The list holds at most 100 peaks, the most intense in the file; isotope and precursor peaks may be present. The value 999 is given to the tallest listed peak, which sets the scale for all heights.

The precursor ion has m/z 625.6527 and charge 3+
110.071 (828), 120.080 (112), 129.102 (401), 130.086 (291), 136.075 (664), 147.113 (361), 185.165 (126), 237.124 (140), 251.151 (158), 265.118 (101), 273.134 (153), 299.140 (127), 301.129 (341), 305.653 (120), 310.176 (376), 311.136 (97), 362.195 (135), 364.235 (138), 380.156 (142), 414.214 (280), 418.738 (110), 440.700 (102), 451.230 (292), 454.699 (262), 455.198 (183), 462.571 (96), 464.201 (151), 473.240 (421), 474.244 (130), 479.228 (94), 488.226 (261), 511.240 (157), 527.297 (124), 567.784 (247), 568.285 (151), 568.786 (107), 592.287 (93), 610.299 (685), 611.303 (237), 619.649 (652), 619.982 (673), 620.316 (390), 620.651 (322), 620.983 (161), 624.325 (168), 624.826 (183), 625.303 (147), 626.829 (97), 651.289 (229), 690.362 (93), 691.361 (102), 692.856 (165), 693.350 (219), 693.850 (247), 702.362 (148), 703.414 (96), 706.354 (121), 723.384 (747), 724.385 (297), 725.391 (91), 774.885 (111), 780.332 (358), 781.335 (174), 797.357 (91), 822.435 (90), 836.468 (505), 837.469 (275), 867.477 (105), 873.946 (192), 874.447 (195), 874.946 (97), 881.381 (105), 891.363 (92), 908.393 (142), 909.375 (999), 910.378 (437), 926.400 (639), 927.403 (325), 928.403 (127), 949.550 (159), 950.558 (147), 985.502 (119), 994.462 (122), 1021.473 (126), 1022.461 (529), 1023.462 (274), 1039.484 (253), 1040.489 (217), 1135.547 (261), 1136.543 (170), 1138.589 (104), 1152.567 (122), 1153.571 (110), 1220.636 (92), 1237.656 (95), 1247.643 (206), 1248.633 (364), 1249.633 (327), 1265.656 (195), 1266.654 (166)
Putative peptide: QGYRYEEILLHYYK
Certainty: 99%
Chemical formula: C89H127N21O24 | Precursor error: -0.0 ppm | Explained intensity: 85% | Bond coverage: 9 of 13 | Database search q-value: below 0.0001 | Neutral mass: 1873.936 Da
Ions assigned:
| m/z | ion |
|---|---|
| 110.071 | imm(H) |
| 129.102 | y1-H2O |
| 130.086 | y1-NH3 |
| 136.075 | imm(Y) |
| 147.113 | y1 |
| 237.124 | y3++ |
| 251.151 | LH internal |
| 273.134 | HY-CO internal |
| 301.129 | HY internal |
| 305.653 | y4++ |
| 310.176 | y2 |
| 362.195 | y5++ |
| 364.235 | LLH internal |
| 414.214 | LHY internal |
| 418.738 | y6++ |
| 454.699 | b7-H2O++ |
| 455.198 | b7-H2O++ iso1 |
| 473.240 | y3 |
| 474.244 | y3 iso1 |
| 488.226 | b4-NH3 |
| 511.240 | b8-H2O++ |
| 527.297 | LLHY internal |
| 567.784 | b9-H2O++ |
| 568.285 | b9-H2O++ iso1 |
| 568.786 | b9-H2O++ iso2 |
| 592.287 | y4-H2O |
| 610.299 | y4 |
| 611.303 | y4 iso1 |
| 619.649 | p-H2O+++ |
| 619.982 | p-H2O+++ iso1 |
| 620.316 | p-H2O+++ iso2 |
| 620.651 | p-H2O+++ iso3 |
| 651.289 | b5-NH3 |
| 692.856 | b11-H2O++ |
| 693.350 | b11-NH3++ |
| 693.850 | b11-NH3++ iso1 |
| 706.354 | y5-NH3 |
| 723.384 | y5 |
| 724.385 | y5 iso1 |
| 725.391 | y5 iso2 |
| 774.885 | b12-NH3++ |
| 780.332 | b6-NH3 |
| 781.335 | b6-NH3 iso1 |
| 797.357 | b6 |
| 836.468 | y6 |
| 837.469 | y6 iso1 |
| 873.946 | y13++ |
| 874.447 | y13++ iso1 |
| 874.946 | y13++ iso2 |
| 908.393 | b7-H2O |
| 909.375 | b7-NH3 |
| 910.378 | b7-NH3 iso1 |
| 926.400 | b7 |
| 927.403 | b7 iso1 |
| 928.403 | b7 iso2 |
| 949.550 | y7 |
| 950.558 | y7 iso1 |
| 1021.473 | b8-H2O |
| 1022.461 | b8-NH3 |
| 1023.462 | b8-NH3 iso1 |
| 1039.484 | b8 |
| 1040.489 | b8 iso1 |
| 1135.547 | b9-NH3 |
| 1136.543 | b9-NH3 iso1 |
| 1152.567 | b9 |
| 1153.571 | b9 iso1 |
| 1237.656 | a10 |
| 1247.643 | b10-H2O |
| 1248.633 | b10-NH3 |
| 1249.633 | b10-NH3 iso1 |
| 1265.656 | b10 |
| 1266.654 | b10 iso1 |

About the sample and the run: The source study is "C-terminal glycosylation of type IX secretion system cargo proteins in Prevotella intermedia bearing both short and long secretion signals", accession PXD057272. The origin of the sample is Prevotella intermedia ATCC 25611 = DSM 20706. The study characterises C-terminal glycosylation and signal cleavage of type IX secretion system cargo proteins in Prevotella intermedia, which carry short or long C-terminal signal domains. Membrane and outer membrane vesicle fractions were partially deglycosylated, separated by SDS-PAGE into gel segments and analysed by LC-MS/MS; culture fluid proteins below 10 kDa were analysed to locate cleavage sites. Experimental condition: strain: ATCC 25611; medium: brain-heart infusion and tryptic soy broth with hemin, vitamin K and cysteine; time: 24 h growth. Protease used: trypsin. Data acquired on Orbitrap Fusion Lumos.